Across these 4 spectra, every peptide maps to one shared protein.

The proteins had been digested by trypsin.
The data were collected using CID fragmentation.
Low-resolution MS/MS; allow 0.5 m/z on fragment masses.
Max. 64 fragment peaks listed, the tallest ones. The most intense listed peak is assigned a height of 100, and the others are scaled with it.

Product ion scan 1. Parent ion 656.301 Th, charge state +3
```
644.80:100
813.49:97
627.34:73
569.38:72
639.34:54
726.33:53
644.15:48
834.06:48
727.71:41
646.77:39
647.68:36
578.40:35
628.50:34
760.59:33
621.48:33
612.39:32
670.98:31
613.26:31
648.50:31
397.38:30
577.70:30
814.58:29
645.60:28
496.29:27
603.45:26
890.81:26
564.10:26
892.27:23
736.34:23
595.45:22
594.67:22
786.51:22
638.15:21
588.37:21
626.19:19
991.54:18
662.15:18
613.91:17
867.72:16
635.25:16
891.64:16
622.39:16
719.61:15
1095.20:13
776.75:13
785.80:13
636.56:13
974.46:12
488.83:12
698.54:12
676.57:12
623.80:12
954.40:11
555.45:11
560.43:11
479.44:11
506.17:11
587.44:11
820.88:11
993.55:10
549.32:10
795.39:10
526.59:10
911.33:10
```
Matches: {"ADNFEKDGNYSVMVYSK": "very high, 99%"}
Marked peaks:
- y3, 397.38
- y8^2+, 488.83
- y4 or b9^2+, 496.29
- b10^2+, 577.70
- b11^2+, 621.48
- y5, 627.34
- y5 M+1, 628.50
- b12^2+, 670.98
- y6, 726.33
- b13^2+, 736.34
- y13^2+, 760.59
- b14^2+, 785.80
- y7, 813.49
- y7 M+1, 814.58
- y14^2+, 834.06
- b15^2+, 867.72
- y15^2+, 890.81
- b16^2+, 911.33
- b9, 991.54

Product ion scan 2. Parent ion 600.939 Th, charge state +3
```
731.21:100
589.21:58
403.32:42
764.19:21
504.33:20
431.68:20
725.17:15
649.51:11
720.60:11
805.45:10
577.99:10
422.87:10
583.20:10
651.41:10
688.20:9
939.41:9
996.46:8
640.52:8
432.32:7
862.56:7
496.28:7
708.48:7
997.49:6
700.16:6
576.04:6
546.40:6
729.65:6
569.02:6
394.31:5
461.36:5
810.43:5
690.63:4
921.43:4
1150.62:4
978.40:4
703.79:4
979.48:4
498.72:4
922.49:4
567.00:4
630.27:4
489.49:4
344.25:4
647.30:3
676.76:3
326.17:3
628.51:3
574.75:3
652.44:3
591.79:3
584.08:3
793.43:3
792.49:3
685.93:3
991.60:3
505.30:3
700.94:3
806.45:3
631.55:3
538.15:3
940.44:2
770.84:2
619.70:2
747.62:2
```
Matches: {"AGNTSDTYEGPGFTIDR": "very high, 99%"}
Marked peaks:
- b4, 344.25
- y3, 403.32
- y8-H2O^2+, 422.87
- y8^2+, 431.68
- y9^2+, 496.28
- b10^2+, 498.72
- y4, 504.33
- y4 M+1, 505.30
- b6, 546.40
- y10^2+, 577.99
- y11^2+, 628.51
- b7-NH3, 630.27
- b7, 647.30
- b13^2+, 649.51
- y5, 651.41
- y5 M+1, 652.44
- y12^2+, 685.93
- y6, 708.48
- y13-H2O^2+, 720.60
- y7, 805.45
- y7 M+1, 806.45
- b8, 810.43
- y8, 862.56
- b9-H2O, 921.43
- b9, 939.41
- b9 M+1, 940.44
- b10-H2O, 978.40
- y9, 991.60
- b10, 996.46
- b10 M+1, 997.49
- b12, 1150.62

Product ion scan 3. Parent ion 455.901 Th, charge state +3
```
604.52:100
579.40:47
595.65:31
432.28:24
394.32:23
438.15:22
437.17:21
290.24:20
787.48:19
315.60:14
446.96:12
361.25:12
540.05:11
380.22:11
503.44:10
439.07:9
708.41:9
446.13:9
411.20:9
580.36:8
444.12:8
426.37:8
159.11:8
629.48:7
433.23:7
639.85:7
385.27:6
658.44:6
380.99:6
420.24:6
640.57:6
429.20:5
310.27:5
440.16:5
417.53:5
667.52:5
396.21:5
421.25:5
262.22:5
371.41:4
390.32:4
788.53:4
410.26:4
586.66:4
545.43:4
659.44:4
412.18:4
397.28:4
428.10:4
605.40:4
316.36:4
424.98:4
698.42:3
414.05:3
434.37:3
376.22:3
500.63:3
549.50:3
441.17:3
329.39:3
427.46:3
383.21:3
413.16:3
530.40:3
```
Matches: {"SAEKEIEFAVDK": "very high, 99%"}
Marked peaks:
- b2, 159.11
- y2, 262.22
- y5^2+, 290.24
- y3, 361.25
- b7^2+, 394.32
- y7^2+, 411.20
- y4, 432.28
- y4 M+1, 433.23
- b9^2+, 503.44
- y9^2+, 540.05
- b5, 545.43
- y5, 579.40
- y5 M+1, 580.36
- y10^2+, 604.52
- y11^2+, 639.85
- b6, 658.44
- y6, 708.41
- b7, 787.48
- b7 M+1, 788.53

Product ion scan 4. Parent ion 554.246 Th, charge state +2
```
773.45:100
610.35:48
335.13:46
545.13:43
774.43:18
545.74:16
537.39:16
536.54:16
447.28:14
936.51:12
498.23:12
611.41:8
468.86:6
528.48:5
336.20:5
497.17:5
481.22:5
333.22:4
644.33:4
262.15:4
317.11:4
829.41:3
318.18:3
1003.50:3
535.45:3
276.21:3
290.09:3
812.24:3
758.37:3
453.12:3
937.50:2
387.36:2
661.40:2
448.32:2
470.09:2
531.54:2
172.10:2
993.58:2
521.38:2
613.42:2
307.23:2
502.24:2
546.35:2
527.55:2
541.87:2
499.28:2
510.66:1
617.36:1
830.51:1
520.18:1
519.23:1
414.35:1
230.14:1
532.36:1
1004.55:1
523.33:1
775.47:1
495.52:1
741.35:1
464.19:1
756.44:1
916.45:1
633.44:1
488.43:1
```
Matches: {"NGYYYNASR": "very high, 99%"}
Marked peaks:
- y2, 262.15
- b3-H2O, 317.11
- y3, 333.22
- b3, 335.13
- y6^2+, 387.36
- y4, 447.28
- y4 M+1, 448.32
- y7^2+, 468.86
- b4-NH3, 481.22
- y8^2+, 497.17
- b4, 498.23
- b4 M+1, 499.28
- precursor-H2O^2+, 545.13
- y5, 610.35
- y5 M+1, 611.41
- b5-NH3, 644.33
- b5, 661.40
- b6-NH3, 758.37
- y6, 773.45
- y6 M+1, 774.43
- b7-NH3, 829.41
- b7-NH3 M+1, 830.51
- y7, 936.51
- y7 M+1, 937.50

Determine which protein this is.
Ig-like domain (Group 3) (SAMN02745229_03264, A0A1M6C3D4, Butyrivibrio fibrisolvens).

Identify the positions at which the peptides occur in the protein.
AGNTSDTYEGPGFTIDR (809-825), NGYYYNASR (841-849), ADNFEKDGNYSVMVYSK (1216-1232), SAEKEIEFAVDK (1243-1254).

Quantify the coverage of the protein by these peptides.
4% of the sequence (55 out of 1418 residues).